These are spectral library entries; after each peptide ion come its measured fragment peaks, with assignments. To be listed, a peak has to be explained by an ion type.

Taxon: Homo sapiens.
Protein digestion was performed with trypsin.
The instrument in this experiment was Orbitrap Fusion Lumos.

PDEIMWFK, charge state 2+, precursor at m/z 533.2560
120.080 100 imm(F)
129.102 35 y1-H2O+
130.086 17 y1-NH3+
147.113 38 y1+
159.092 26 imm(W)
185.092 24 a2+
213.087 40 b2+
294.182 40 y2+
342.131 29 b3+
358.161 13 DEI internal
455.214 17 b4+
480.261 27 y3+
489.205 15 DEIM internal
611.304 25 y4+
724.387 27 y5+
853.433 37 y6+
968.461 79 y7+
Probability: 0.99

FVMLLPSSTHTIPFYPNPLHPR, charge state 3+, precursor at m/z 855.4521
175.118 6 y1+
219.149 46 a2+
247.144 39 b2+
255.144 5 y2-NH3+
272.171 15 y2+
378.185 31 b3+
415.738 7 y7++
463.271 8 a4+
491.268 18 b4+
510.233 8 PSSTH internal
619.370 10 y5+
830.465 31 y7+
981.004 15 y17++
981.510 30 y17++ M+1
993.532 8 y8+
1159.611 6 y20++
1160.105 11 y20++ M+1
1237.656 100 y10+
1350.723 13 y11+
1451.784 13 y12+
Probability: 0.99

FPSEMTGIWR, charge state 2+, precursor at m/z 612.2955
120.080 31 imm(F)
157.096 7 PS-CO internal
167.081 2 PS-H2O internal
175.118 11 y1+
185.092 10 PS internal
217.081 4 SE internal
217.133 19 a2+
245.128 14 b2+
254.148 3 TGI-H2O internal
272.160 4 TGI internal
296.123 8 PSE-H2O internal
314.134 8 PSE internal
332.158 4 b3+
344.171 5 y2-NH3+
361.197 6 y2+
531.302 13 y4+
538.763 38 y9++
632.350 24 y5+
763.390 30 y6+
892.432 26 y7+
979.464 100 y8+
1076.516 17 y9+
Probability: 0.99

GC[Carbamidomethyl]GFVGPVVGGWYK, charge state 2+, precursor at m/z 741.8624
129.102 17 y1-H2O+
136.075 17 imm(Y)
147.112 7 y1+
159.090 4 imm(W)
218.059 15 b2+
254.148 7 VGP internal
275.080 34 b3+
310.176 6 y2+
394.154 23 a4+
422.148 9 b4+
496.262 8 y3+
610.299 32 y5+
709.370 19 y6+
905.486 32 y8+
962.507 100 y9+
1061.577 44 y10+
1265.676 12 y12+
Probability: 0.99

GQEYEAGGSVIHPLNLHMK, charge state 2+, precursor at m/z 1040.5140
169.060 9 b2-NH3+
186.086 23 b2+
278.152 8 y2+
298.102 7 b3-NH3+
315.129 26 b3+
415.210 17 y3+
478.198 8 b4+
575.327 18 PLNLH internal
589.222 7 b5-H2O+
642.340 12 y5+
737.398 8 y14++
737.896 10 y14++ M+1
852.472 100 y7+
989.527 32 y8+
1031.511 9 precursor-H2O++
1102.613 23 y9+
1200.558 7 a12+
1201.681 10 y10+
1228.549 28 b12+
1288.713 8 y11+
1345.741 12 y12+
1402.754 38 y13+
1473.792 40 y14+
1602.821 17 y15+
1665.819 9 b16+
Probability: 0.99